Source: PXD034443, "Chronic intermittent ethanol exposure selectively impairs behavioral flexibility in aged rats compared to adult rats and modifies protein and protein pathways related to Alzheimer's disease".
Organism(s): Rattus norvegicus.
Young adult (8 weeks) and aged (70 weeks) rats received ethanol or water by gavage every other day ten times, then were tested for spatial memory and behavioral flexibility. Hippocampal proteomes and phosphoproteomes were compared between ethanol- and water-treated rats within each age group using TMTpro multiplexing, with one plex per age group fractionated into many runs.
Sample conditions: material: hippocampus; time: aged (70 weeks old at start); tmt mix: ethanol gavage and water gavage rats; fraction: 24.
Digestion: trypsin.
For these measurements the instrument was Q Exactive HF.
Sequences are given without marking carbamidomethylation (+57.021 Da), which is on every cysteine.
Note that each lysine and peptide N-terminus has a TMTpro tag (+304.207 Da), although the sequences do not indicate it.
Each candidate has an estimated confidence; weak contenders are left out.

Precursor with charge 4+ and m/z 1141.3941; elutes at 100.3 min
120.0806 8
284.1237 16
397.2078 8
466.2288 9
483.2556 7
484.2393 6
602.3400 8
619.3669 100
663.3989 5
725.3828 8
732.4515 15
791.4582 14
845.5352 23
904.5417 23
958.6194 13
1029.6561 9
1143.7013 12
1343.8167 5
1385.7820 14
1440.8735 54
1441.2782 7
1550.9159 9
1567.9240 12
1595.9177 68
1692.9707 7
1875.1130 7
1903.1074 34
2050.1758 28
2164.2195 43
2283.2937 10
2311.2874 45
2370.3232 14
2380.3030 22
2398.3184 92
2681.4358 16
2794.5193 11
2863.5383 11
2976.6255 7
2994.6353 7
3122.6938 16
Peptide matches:
- SLGTQLPNNRPLPPLFNFSPGELSIQPSLNAILIPPHLR - high, 99%
Mods: only the fixed ones; Molecular formula: C204[13C]7H338N54[15N]2O56; Explained intensity: 98%; Bonds covered: 23 of 38; Species: Rattus norvegicus; Measured neutral mass: 4561.547 Da; Stretches of unproven order: S1-T4, P7-R10, P11-L12, P14-L15, P20-E22, S28-L29, P35-R39
Assignments: imm F 120.0806, int(PGE) 284.1237, int(PGEL) 397.2078, int(PSLNA) 483.2556, int(PGELS) 484.2393, y5-NH3 602.3400, y5 619.3669, b4 663.3989, y6 732.4515, b5 791.4582, y7 845.5352, b6 904.5417, y8 958.6194, y9 1029.6561, y10 1143.7013, y12 1343.8167, b10 1385.7820, y13 1440.8735, b24++ 1441.2782, y14-H2O 1550.9159, a12 1567.9240, b12 1595.9177, b13 1692.9707, a15 1875.1130, b15 1903.1074, b16 2050.1758, b17 2164.2195, a18 2283.2937, b18 2311.2874, a19 2370.3232, b19-H2O 2380.3030, b19 2398.3184, b22 2681.4358, b23 2794.5193, b24-H2O 2863.5383, b25-H2O 2976.6255, b25 2994.6353, b26 3122.6938